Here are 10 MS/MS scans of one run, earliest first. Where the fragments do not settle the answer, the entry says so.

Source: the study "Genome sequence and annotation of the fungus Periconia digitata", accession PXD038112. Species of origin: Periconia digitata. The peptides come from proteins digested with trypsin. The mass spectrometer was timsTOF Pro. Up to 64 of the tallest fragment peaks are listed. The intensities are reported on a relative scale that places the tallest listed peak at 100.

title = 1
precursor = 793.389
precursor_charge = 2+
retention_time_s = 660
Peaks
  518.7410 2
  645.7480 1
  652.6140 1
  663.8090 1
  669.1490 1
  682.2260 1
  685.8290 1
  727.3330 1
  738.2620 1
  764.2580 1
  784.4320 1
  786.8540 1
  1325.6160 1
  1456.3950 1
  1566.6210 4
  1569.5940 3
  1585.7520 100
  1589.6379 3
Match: IVDEDKDAVNPENK
Match confidence: uncertain
Alternatives: n/a
Assignments: b12 = 1325.62

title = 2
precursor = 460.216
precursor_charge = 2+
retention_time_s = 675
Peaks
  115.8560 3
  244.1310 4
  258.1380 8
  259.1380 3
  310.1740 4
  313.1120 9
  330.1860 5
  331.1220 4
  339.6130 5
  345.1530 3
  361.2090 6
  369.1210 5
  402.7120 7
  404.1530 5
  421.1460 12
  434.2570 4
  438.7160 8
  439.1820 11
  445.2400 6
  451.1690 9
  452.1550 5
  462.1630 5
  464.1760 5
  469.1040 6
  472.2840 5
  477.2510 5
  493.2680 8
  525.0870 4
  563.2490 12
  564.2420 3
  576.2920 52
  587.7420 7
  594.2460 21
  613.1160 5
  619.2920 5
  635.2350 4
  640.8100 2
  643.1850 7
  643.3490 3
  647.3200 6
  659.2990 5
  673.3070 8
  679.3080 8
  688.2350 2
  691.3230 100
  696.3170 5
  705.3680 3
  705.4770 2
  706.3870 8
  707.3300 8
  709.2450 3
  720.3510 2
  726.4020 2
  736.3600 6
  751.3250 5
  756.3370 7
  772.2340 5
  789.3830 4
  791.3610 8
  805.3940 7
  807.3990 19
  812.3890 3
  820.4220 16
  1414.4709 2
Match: none found

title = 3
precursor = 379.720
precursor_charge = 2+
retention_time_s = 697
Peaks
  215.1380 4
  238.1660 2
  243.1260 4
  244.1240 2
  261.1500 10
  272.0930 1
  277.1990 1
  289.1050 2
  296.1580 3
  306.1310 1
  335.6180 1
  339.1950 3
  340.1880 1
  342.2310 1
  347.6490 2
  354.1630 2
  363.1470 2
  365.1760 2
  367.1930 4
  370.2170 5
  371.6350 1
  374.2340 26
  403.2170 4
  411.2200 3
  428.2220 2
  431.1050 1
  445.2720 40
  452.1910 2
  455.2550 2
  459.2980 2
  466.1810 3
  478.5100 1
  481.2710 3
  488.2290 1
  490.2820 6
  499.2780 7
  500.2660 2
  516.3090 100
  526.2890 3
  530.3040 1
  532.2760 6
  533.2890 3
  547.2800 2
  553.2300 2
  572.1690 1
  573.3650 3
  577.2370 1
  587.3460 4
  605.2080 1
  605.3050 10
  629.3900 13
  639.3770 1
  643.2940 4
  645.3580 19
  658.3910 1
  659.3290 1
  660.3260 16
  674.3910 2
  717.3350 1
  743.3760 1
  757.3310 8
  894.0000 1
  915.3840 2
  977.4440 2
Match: ELAALNK
Match confidence: favoured
Alternatives: n/a
Assignments: y3 = 374.23 | y4 = 445.27 | y5 = 516.31 | y6 = 629.39 | y5-NH3 = 499.28 | b3-H2O = 296.16 | b4-H2O = 367.19 | a2 = 215.14

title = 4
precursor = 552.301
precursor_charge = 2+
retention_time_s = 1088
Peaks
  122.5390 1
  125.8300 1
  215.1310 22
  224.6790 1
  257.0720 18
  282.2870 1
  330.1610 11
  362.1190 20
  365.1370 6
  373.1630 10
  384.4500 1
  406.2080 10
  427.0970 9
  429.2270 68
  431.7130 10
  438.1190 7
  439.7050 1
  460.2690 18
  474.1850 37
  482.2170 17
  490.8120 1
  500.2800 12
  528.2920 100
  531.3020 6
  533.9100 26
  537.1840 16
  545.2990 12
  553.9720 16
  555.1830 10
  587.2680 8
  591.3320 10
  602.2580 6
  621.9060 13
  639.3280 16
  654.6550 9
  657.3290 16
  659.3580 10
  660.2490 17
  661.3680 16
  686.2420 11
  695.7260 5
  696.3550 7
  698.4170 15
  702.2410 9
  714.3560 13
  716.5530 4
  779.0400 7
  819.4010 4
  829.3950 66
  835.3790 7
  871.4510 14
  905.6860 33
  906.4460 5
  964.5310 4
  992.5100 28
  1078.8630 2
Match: unknown

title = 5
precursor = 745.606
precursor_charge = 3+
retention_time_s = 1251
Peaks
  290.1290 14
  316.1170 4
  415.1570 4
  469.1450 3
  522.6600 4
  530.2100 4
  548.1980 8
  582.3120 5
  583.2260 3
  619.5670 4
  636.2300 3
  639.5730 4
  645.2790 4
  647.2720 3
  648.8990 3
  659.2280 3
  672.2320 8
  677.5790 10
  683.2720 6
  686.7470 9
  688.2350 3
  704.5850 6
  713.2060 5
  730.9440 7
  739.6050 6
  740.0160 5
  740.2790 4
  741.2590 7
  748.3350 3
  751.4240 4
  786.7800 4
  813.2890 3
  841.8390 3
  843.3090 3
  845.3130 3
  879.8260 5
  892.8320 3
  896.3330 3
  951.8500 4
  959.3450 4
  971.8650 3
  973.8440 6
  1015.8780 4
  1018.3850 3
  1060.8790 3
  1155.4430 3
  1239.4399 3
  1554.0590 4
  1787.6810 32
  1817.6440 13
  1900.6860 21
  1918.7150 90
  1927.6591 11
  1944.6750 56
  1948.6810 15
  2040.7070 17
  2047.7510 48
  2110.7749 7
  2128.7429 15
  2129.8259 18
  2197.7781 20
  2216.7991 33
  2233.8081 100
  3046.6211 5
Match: no peptide assigned

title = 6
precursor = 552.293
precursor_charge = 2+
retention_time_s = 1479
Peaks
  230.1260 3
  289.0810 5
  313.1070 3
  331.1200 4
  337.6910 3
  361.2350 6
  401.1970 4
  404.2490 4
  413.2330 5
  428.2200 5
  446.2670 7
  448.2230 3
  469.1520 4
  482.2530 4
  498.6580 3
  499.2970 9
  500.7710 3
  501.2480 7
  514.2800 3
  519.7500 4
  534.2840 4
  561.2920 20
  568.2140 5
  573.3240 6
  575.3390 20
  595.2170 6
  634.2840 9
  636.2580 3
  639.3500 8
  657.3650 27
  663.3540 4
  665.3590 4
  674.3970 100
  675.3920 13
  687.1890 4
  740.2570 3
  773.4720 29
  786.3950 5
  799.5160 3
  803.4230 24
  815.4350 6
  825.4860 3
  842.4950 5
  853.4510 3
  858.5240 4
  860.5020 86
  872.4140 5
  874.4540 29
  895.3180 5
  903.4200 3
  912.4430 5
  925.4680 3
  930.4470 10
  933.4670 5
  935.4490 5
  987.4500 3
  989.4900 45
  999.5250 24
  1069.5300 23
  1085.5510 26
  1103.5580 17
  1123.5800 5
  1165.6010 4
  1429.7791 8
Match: NESVVDVITK
Match confidence: favoured
Alternatives: n/a
Assignments: y3 = 361.24 | y5 = 575.34 | y6 = 674.40 | y7 = 773.47 | y8 = 860.50 | b3 = 331.12 | y6-NH3 = 657.37 | y8-H2O = 842.50 | b3-H2O = 313.11 | internal SVVD = 401.20 | internal VVDV = 413.23

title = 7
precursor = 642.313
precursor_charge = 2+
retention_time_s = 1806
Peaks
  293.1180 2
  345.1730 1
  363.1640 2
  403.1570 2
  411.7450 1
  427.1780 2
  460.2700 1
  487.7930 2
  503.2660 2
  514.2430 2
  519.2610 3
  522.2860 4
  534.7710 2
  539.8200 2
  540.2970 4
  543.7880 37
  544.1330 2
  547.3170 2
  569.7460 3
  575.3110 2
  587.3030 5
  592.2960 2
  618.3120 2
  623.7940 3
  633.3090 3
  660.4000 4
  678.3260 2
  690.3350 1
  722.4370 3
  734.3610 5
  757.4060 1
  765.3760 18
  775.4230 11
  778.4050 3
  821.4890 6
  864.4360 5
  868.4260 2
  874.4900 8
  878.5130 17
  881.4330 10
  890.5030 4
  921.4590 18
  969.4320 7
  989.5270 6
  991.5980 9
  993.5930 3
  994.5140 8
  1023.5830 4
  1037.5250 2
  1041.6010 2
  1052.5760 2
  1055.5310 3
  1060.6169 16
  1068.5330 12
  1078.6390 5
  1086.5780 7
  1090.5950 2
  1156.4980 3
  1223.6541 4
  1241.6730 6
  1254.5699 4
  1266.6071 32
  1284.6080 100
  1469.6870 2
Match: TNFGVFNEDLK
Match confidence: probable
Alternatives: n/a
Calculated monoisotopic mass: 1282.6194 Da
Assignments: y5 = 618.31 | y6 = 765.38 | y7 = 864.44 | y8 = 921.46 | y9 = 1068.53 | y9++ = 534.77 | b3 = 363.16 | b5 = 519.26 | b4-NH3 = 403.16 | precursor-H2O++ = 633.31

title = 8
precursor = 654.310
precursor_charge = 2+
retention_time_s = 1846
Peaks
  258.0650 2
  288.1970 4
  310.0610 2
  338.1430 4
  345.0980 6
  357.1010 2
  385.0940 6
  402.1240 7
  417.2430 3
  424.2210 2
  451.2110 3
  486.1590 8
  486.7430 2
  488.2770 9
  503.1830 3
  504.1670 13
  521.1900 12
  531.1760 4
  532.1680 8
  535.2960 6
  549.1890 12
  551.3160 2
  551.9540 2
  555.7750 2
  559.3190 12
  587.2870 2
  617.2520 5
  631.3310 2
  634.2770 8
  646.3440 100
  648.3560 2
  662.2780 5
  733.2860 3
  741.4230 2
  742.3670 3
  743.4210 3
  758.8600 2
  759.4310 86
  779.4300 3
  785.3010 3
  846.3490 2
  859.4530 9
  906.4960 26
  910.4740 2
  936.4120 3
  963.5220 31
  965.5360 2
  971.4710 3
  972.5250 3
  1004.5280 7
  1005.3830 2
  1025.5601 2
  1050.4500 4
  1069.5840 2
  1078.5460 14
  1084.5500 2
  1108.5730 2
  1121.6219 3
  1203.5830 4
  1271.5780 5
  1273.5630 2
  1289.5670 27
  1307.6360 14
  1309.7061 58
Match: SGMGEVTSAALER
Match confidence: outside chance
Alternatives: n/a
Assignments: y3 = 417.24 | y4 = 488.28 | y5 = 559.32 | y6 = 646.34 | b7 = 662.28 | y12-NH3 = 1203.58

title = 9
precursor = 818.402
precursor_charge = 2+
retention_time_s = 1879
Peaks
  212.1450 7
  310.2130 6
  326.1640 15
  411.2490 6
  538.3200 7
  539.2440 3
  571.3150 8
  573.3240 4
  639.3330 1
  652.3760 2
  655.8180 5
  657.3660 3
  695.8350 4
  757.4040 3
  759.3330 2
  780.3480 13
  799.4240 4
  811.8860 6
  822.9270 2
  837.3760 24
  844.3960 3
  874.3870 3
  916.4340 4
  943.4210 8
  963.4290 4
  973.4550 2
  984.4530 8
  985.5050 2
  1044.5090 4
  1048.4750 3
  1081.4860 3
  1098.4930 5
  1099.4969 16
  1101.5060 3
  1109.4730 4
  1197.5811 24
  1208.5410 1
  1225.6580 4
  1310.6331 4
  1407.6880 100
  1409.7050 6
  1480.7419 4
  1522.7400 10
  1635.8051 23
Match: unknown

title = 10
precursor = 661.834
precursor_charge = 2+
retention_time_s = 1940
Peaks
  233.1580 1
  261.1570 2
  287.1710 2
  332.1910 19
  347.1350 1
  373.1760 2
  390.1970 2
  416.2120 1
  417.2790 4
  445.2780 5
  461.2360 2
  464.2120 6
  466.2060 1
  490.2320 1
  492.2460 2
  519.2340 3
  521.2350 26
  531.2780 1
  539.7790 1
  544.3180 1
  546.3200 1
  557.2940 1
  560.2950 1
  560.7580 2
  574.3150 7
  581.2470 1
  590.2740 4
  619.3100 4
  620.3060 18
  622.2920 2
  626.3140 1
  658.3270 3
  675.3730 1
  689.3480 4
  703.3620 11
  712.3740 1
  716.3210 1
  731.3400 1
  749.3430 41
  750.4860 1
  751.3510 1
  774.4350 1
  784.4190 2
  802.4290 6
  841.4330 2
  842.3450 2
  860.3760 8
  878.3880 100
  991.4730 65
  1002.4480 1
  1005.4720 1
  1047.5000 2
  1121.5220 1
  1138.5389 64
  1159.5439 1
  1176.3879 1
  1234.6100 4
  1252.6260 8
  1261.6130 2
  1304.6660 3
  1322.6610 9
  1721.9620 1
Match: unknown